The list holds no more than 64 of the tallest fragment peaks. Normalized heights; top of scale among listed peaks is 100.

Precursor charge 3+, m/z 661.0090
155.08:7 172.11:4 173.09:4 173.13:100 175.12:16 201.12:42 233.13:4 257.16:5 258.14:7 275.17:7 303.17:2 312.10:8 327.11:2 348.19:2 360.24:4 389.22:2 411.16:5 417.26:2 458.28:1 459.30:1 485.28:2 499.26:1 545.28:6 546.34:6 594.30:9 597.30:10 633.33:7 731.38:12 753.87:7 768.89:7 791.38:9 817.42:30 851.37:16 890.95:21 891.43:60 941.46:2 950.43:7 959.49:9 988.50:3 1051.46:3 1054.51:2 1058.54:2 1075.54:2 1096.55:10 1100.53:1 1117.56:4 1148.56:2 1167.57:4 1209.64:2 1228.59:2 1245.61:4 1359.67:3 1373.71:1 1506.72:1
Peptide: TVFPYKQENQISRDQK
Conf.: near certain
Modifications: none | Theoretical neutral mass: 1980.0065 Da | Intensity explained: 53% | Protein match: Cytoskeleton-associated protein 2 (Ckap2, Q3V1H1) | Position in protein: 52-67 | Observed mass: 1980.005 Da
Ions assigned:
173.13 a2
201.12 b2
817.42 y13²⁺
890.95 y14²⁺
594.30 y14³⁺
258.14 y2-NH3
633.33 y5
768.89 y12²⁺
275.17 y2
545.28 y13³⁺
257.16 y2-H2O
1245.61 y10
1117.56 y9
485.28 internal-QISR
389.22 internal-PYK
348.19 b3
1228.59 y10-NH3
1100.53 y9-NH3
1373.71 y11

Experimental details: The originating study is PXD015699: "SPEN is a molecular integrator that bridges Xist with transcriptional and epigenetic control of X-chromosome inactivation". Species sampled: Mus musculus. Sample details: material: nuclear extract; extract: GFP-trap immunoprecipitate. Protease for the digest: trypsin. Mass spectrometer: Q Exactive HF-X. Fragmentation method: HCD.